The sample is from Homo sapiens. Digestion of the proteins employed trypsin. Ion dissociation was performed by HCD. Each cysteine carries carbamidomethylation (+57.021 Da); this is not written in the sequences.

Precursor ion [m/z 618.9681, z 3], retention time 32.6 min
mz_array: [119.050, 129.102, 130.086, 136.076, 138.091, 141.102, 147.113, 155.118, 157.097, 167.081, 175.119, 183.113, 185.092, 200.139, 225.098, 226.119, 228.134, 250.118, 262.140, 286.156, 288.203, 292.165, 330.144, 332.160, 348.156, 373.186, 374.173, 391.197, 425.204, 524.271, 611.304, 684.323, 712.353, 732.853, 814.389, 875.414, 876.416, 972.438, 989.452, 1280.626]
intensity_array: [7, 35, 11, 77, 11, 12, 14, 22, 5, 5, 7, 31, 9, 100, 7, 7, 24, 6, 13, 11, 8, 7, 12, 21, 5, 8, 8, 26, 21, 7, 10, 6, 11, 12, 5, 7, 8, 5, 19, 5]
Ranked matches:
  NLYPSYKNYTSVYDK, very strong
PTMs: none | Molecular formula: C86H123N19O27 | Theoretical neutral mass: 1853.8836 Da | Backbone bonds with an ion: 12 of 14 | From protein: Guanine deaminase (GDA, Q9Y2T3) | Protein's organism: Homo sapiens | Precursor neutral mass: 1853.882 Da | Order not shown by the fragments: N1-L2, Y6-K7
Marked peaks: 200.14: a2, 136.08: imm Y, 129.10: y1-H2O, 391.20: b3, 228.13: b2, 425.20: y3, 989.45: y8, 147.11: y1, 262.14: y2, 330.14: YPS-H2O internal, 732.85: y12^2, 130.09: y1-NH3, 712.35: y6, 611.30: y5, 185.09: PS internal, 373.19: b3-H2O, 374.17: b3-NH3, 292.17: YK internal, 524.27: y4, 875.41: y7, 684.32: y11^2, 348.16: YPS internal, 814.39: y13^2, 157.10: PS-CO internal, 167.08: PS-H2O internal, 1280.63: y10, 972.44: y8-NH3